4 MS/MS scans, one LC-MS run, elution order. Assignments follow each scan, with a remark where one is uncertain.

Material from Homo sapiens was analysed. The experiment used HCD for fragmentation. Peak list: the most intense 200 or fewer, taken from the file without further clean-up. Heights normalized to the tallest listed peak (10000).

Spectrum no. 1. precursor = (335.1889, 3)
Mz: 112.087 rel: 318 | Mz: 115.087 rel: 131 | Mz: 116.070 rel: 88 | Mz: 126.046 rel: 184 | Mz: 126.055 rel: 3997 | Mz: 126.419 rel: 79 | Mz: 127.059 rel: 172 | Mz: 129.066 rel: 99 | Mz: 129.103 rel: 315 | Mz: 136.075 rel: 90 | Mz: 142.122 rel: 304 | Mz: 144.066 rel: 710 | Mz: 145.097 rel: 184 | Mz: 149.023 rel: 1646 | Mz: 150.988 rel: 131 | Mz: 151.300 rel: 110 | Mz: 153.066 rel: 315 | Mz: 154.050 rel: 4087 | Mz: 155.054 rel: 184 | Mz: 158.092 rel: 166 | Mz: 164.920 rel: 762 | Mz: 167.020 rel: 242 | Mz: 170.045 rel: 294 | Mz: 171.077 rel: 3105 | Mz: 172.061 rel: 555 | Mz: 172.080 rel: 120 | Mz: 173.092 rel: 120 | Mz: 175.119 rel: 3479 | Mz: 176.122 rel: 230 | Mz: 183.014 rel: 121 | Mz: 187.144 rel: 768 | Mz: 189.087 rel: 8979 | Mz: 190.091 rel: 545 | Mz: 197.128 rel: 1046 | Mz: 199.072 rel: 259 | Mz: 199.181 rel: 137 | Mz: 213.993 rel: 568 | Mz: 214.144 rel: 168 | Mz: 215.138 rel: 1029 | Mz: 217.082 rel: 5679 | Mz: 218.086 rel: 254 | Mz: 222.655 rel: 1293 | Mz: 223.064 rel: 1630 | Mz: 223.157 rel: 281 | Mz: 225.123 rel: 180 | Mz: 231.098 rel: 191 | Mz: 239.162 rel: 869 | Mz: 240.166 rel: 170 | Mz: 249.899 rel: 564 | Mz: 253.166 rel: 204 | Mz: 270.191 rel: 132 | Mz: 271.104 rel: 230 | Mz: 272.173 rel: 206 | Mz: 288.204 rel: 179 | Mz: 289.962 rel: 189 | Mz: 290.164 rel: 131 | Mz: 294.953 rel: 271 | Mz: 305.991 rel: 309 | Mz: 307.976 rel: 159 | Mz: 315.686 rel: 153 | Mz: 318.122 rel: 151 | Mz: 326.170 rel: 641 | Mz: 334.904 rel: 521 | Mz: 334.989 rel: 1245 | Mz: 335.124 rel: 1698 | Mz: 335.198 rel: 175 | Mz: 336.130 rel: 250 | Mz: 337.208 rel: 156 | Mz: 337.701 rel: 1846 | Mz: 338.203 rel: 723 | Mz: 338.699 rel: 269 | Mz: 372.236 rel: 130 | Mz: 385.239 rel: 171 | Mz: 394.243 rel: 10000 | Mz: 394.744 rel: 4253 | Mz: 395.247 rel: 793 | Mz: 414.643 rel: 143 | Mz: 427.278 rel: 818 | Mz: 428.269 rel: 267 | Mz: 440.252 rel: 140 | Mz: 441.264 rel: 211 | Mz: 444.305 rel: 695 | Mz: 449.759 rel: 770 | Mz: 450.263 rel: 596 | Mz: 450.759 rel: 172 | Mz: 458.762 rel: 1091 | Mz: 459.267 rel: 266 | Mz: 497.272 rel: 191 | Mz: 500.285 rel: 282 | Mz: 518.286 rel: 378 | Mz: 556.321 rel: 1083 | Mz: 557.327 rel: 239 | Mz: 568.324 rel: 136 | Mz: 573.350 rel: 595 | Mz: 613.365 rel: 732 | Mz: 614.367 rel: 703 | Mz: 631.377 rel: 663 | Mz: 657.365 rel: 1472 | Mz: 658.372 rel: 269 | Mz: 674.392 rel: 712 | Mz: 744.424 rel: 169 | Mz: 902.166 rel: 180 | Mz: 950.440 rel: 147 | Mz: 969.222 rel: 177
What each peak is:
175.119: y1 +R
288.204: y2 +I
444.305: y3 +R
222.655: y3(2+)
573.350: y4 +E
674.392: y5 +T
337.701: y5(2+)
394.243: y6(2+) +L
458.762: y7(2+) +Q[+0.9840]
217.082: b2 +SQ[+0.9840]
158.092: y1-17
270.191: y2-18
427.278: y3-17
214.144: y3-17(2+)
556.321: y4-17
657.365: y5-17
385.239: y6-18(2+)
449.759: y7-18(2+)
199.072: b2-18
189.087: a2
187.144: internal LT-28
197.128: internal LT-18
215.138: internal LT
231.098: internal TE
500.285: internal LTER
112.087: immonium R-17
176.122: y1 isotope
190.091: a2 isotope
218.086: b2 isotope
223.157: y3(2+) isotope
338.203: y5(2+) isotope
394.744: y6(2+) isotope
395.247: y6(2+) 2nd isotope
450.263: y7-18(2+) isotope
459.267: y7(2+) isotope
557.327: y4-17 isotope
658.372: y5-17 isotope
Peptide call: SQ[+0.9840]LTERIR
Reliability: more likely than not, 75%
Close rivals: SEITELRR (less likely, 20%)

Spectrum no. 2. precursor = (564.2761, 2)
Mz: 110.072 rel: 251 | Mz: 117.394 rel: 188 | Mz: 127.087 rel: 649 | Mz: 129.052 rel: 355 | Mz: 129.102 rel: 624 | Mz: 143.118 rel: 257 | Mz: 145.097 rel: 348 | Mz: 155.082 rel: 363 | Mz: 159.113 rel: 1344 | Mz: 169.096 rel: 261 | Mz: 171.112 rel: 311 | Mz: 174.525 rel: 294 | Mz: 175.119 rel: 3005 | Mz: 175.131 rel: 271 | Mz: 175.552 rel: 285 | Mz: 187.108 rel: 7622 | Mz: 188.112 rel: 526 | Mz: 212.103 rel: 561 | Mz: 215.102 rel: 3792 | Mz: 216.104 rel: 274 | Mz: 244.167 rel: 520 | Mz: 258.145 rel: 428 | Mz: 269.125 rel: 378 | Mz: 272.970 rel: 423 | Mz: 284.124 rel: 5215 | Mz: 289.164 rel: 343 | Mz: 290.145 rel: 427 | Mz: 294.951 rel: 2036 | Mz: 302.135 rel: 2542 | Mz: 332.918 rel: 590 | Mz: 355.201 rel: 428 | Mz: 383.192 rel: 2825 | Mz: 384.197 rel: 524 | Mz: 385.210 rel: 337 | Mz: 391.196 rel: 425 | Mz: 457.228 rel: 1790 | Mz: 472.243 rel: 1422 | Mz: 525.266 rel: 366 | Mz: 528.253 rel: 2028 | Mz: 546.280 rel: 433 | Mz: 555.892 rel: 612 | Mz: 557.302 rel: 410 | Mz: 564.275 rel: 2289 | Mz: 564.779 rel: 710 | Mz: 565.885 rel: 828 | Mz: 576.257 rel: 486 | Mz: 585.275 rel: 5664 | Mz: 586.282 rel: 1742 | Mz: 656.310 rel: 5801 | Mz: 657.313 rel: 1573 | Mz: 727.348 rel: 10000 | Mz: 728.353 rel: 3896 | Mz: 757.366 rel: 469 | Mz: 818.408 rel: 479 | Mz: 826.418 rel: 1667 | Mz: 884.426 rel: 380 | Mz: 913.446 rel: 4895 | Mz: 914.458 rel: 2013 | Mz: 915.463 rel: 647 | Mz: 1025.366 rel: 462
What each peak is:
175.119: y1 +R
290.145: y2 +D
391.196: y3 +T
528.253: y4 +H
585.275: y5 +G
656.310: y6 +A
727.348: y7 +A
826.418: y8 +V
913.446: y9 +S
457.228: y9(2+)
215.102: b2 +DV
302.135: b3 +S
472.243: b5 +VA
284.124: b3-18
383.192: b4-18
525.266: b6-18
187.108: a2
564.275: precursor(2+)
143.118: internal VA-28
171.112: internal VA
258.145: internal SVA
110.072: immonium H
188.112: a2 isotope
216.104: b2 isotope
384.197: b4-18 isotope
564.779: precursor(2+) isotope
586.282: y5 isotope
657.313: y6 isotope
728.353: y7 isotope
Peptide call: DVSVAAGHTDR
Reliability: almost certain, 99%
Theoretical neutral mass: 1126.5367 Da; Precursor mass error: +0.8 ppm; Explained intensity: 80%; Protein match: GRIP1-associated protein 1 (GRIPAP1, Q4V328); Order not fixed by the main ion series: D1-V2

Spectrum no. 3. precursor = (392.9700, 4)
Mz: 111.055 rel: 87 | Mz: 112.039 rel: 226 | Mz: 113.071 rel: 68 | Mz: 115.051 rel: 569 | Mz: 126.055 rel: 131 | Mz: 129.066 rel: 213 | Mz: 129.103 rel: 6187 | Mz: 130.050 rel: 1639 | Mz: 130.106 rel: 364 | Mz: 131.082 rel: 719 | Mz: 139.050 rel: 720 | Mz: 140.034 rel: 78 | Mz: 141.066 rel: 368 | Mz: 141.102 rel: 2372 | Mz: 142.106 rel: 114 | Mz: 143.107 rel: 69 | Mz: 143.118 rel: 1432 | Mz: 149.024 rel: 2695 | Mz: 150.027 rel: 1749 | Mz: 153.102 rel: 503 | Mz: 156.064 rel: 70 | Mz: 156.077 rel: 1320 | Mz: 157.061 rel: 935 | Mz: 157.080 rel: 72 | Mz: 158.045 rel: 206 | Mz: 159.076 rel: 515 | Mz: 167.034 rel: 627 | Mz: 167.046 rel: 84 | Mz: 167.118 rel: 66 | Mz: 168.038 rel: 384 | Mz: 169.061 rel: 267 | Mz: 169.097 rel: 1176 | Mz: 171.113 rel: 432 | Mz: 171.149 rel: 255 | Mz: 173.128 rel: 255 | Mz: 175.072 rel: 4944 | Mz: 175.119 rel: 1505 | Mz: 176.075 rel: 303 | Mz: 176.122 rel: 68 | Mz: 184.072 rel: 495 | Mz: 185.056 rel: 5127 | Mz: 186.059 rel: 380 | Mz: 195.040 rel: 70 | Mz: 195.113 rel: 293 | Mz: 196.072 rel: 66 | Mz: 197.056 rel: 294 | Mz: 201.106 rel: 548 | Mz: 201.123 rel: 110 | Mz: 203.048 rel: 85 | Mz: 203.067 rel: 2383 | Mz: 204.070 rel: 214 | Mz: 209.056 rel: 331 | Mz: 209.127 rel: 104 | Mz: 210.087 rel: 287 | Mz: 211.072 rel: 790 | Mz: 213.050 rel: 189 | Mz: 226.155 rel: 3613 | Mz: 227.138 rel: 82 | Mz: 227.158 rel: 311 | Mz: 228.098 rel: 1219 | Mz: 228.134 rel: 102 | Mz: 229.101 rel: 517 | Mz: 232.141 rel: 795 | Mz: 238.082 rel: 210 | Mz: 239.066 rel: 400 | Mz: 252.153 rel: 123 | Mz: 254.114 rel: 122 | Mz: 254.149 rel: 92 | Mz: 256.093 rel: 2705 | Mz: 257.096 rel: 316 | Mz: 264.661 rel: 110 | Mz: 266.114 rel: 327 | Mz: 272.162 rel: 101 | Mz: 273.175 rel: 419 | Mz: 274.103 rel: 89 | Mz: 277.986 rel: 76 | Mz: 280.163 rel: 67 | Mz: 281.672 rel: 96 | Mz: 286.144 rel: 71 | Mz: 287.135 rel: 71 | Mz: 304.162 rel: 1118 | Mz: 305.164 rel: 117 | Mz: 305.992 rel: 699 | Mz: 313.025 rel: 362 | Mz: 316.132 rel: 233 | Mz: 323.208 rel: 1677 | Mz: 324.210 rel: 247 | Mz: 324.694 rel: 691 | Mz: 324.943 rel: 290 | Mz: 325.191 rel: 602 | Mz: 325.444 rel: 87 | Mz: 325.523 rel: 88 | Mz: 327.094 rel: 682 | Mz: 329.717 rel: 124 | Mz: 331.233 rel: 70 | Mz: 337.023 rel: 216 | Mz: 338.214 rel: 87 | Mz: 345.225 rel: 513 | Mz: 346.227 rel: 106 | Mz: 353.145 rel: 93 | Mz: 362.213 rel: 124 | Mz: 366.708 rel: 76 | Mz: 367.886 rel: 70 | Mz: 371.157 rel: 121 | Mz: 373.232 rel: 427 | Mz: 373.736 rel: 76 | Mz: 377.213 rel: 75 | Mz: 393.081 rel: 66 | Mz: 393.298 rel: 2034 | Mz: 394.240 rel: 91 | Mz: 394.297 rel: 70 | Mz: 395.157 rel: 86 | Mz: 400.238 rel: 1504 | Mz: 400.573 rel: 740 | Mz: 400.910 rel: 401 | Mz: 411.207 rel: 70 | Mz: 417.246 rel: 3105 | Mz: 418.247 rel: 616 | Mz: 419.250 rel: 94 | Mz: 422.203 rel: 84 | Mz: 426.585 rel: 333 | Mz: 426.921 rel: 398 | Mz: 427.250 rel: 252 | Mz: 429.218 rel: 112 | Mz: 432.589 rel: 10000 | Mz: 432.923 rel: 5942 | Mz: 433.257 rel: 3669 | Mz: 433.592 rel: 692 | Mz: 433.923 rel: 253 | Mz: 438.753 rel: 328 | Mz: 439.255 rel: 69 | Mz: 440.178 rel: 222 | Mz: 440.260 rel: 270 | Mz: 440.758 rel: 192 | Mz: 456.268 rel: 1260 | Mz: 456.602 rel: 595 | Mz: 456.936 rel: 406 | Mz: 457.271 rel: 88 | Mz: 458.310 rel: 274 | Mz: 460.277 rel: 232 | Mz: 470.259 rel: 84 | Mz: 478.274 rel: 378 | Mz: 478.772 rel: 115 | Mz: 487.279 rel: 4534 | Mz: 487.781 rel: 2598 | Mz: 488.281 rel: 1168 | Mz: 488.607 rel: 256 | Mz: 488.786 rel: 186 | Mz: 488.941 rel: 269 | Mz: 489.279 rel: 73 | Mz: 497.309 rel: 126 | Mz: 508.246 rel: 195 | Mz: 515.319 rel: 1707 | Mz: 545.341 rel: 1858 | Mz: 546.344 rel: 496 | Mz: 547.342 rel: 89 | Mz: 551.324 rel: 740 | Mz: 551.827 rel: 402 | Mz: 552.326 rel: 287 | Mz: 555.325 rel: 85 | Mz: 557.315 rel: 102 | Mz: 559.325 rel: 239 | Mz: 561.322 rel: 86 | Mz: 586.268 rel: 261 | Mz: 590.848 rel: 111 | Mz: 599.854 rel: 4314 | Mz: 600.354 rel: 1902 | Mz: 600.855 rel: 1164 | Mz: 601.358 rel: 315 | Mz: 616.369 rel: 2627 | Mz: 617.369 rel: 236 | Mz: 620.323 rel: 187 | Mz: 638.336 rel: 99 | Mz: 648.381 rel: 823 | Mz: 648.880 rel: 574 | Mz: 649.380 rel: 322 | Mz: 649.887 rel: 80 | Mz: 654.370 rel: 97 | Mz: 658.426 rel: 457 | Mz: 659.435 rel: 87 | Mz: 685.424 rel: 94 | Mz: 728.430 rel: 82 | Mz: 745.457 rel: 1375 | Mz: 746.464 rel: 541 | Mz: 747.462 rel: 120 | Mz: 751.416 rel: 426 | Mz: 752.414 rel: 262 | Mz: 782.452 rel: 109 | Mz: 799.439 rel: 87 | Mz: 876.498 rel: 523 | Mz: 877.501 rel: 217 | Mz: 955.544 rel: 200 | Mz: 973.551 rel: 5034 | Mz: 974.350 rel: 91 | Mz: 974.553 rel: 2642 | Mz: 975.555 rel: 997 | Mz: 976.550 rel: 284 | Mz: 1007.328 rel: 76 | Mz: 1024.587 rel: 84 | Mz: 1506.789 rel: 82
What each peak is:
175.119: y1 +R
304.162: y2 +E
417.246: y3 +I
209.127: y3(2+)
545.341: y4 +K
273.175: y4(2+)
658.426: y5 +L
329.717: y5(2+)
745.457: y6 +S
373.232: y6(2+)
876.498: y7 +M
438.753: y7(2+)
973.551: y8 +P
487.279: y8(2+)
325.191: y8(3+)
551.324: y9(2+) +K
367.886: y9(3+)
599.854: y10(2+) +P
400.238: y10(3+)
648.381: y11(2+) +P
432.589: y11(3+)
324.694: y11(4+)
456.268: y12(3+) +A
203.067: b2 +N[+0.9840]S
274.103: b3 +A
371.157: b4 +P
287.135: y2-17
264.661: y4-17(2+)
728.430: y6-17
955.544: y8-18
478.274: y8-18(2+)
590.848: y10-18(2+)
185.056: b2-18
256.093: b3-18
353.145: b4-18
175.072: a2
131.082: internal SA-28
141.066: internal SA-18
141.102: internal AP-28
159.076: internal SA
167.118: internal PP-28
169.097: internal AP
173.128: internal SL-28
195.113: internal PP
201.106: internal PM-28
201.123: internal SL
226.155: internal PK
229.101: internal PM
316.132: internal PMS
323.208: internal PPK
429.218: internal PMSL
557.315: internal PMSLK
638.336: internal PPKPMS
654.370: internal PKPMSL
142.106: internal AP-28 isotope
176.075: a2 isotope
176.122: y1 isotope
186.059: b2-18 isotope
204.070: b2 isotope
227.158: internal PK isotope
257.096: b3-18 isotope
305.164: y2 isotope
324.210: internal PPK isotope
324.943: y11(4+) isotope
325.523: y8(3+) isotope
373.736: y6(2+) isotope
400.573: y10(3+) isotope
400.910: y10(3+) 2nd isotope
418.247: y3 isotope
419.250: y3 2nd isotope
432.923: y11(3+) isotope
433.257: y11(3+) 2nd isotope
433.592: y11(3+) 3rd isotope
439.255: y7(2+) isotope
456.602: y12(3+) isotope
456.936: y12(3+) 2nd isotope
457.271: y12(3+) 3rd isotope
478.772: y8-18(2+) isotope
487.781: y8(2+) isotope
488.281: y8(2+) 2nd isotope
488.786: y8(2+) 3rd isotope
546.344: y4 isotope
551.827: y9(2+) isotope
552.326: y9(2+) 2nd isotope
600.354: y10(2+) isotope
600.855: y10(2+) 2nd isotope
601.358: y10(2+) 3rd isotope
648.880: y11(2+) isotope
649.380: y11(2+) 2nd isotope
649.887: y11(2+) 3rd isotope
659.435: y5 isotope
746.464: y6 isotope
747.462: y6 2nd isotope
877.501: y7 isotope
974.553: y8 isotope
975.555: y8 2nd isotope
976.550: y8 3rd isotope
Peptide call: N[+0.9840]SAPPKPMSLKIER
Reliability: more likely than not, 80%
Close rivals: NSAPPKPMSLKIER as its M+1 isotope (less likely, 10%)
Protein match: T-complex protein 10A homolog 1 (TCP10L, Q8TDR4)

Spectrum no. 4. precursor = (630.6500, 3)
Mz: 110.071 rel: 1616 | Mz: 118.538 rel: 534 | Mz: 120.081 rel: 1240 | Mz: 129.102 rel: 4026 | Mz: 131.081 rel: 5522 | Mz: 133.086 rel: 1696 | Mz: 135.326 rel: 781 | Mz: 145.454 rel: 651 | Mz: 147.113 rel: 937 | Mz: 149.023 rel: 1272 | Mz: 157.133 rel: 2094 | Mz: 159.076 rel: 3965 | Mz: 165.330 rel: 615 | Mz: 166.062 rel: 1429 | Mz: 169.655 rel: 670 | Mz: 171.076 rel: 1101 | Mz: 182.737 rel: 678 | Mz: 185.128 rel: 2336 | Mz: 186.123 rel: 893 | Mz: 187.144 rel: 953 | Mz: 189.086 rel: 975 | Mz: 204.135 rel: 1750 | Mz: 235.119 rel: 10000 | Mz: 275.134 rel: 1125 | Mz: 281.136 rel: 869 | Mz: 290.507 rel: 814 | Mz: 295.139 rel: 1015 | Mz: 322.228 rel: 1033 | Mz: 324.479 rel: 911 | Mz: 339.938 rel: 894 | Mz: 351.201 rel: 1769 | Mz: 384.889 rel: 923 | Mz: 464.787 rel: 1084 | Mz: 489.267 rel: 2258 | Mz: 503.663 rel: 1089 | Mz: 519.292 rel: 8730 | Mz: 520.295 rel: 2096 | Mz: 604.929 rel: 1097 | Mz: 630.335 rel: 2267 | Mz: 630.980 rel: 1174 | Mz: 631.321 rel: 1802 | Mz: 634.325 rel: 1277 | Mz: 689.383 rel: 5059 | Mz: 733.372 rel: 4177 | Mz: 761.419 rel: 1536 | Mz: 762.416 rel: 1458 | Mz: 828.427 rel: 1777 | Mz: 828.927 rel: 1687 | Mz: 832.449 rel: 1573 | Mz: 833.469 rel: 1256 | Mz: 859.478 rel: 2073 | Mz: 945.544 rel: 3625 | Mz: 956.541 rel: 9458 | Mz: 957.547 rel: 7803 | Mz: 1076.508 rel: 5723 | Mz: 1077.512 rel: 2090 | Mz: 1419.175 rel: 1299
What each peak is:
147.113: y1 +K
204.135: y2 +G
351.201: y3 +F
519.292: y5 +PA
761.419: y7 +LE
832.449: y8 +A
945.544: y9 +L
828.427: y16(2+)
235.119: b2 +PH
129.102: y1-18
186.123: y2-18
110.071: immonium H
120.081: immonium F
520.295: y5 isotope
762.416: y7 isotope
828.927: y16(2+) isotope
Peptide call: PHAGQESHTLALEPAFGK
Reliability: highly likely, 90%
Theoretical neutral mass: 1888.9432 Da; Precursor mass error: -7.9 ppm; Explained intensity: 35%; Protein match: T-complex protein 10A homolog 1 (TCP10L, Q8TDR4); Order not fixed by the main ion series: P1-H2, A3-T9, L12-E13, P14-A15